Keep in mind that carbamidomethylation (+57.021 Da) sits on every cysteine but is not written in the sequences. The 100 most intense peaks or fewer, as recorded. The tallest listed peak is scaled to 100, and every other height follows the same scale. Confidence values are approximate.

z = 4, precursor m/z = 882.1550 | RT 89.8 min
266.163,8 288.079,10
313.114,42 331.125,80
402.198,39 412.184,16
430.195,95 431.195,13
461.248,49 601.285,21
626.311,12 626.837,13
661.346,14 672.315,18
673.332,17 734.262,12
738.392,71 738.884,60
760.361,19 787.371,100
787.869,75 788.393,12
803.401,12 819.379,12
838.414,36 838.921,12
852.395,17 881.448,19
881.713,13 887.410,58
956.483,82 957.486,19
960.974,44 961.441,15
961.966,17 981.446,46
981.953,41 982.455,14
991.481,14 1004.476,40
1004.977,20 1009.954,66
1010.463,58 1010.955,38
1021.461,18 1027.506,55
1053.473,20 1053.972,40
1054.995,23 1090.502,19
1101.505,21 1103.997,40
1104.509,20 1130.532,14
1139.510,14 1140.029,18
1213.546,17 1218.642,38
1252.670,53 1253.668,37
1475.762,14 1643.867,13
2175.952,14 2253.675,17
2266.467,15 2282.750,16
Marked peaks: y4 = 461.248, y6 = 673.332, y7 = 760.361, y9 = 956.483, y12 = 1252.670, y12²⁺ = 626.837, y15²⁺ = 787.371, y17²⁺ = 887.410, y19²⁺ = 981.446, y20²⁺ = 1009.954, y21²⁺ = 1053.473, y22²⁺ = 1103.997, y23²⁺ = 1139.510, b4 = 331.125, b5 = 430.195, b7 = 626.311, b12 = 1101.505, y13-H3PO4²⁺ = 661.346, y15-H3PO4 = 1475.762, y15-H3PO4²⁺ = 738.392, y20-H3PO4²⁺ = 960.974, y21-H3PO4²⁺ = 1004.476, b4-H2O = 313.114, b5-H2O = 412.184, b24-H3PO4 = 2175.952, a5 = 402.198, PVTTSD internal = 601.285, b5 M+1 = 431.195, y15²⁺ M+1 = 787.869, y9 M+1 = 957.486, y19²⁺ M+1 = 981.953, y19²⁺ M+2 = 982.455, y21-H3PO4²⁺ M+1 = 1004.977, y20²⁺ M+1 = 1010.463, y21²⁺ M+1 = 1053.972, y12 M+1 = 1253.668
Candidate sequences:
1. SAGDVPVTTSDAFATSGGMAEPGS(+79.97)PKAPVSPDSAQR (0.99)
Chemical formula: C144H230N41O58PS
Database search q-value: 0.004
Source protein: Undifferentiated embryonic cell transcription factor 1 (Utf1, Q6J1H4)
Species: Mus musculus
Measured neutral mass: 3524.591 Da
Residues whose order the peaks leave open: S1-D4, P6-V7, T8-A12, G18-M19, A20-E21, P22-S24, P25-A27, P28-V29, P31-D32, S33-R36

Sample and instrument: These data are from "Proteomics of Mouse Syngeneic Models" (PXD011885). organism=Mus musculus. Experimental condition: strain: F9; tumor type: teratocarcinoma; extract: membrane-enriched fraction. Digestion protease: trypsin. Peptides were fragmented with HCD and the spectra were recorded on Q Exactive.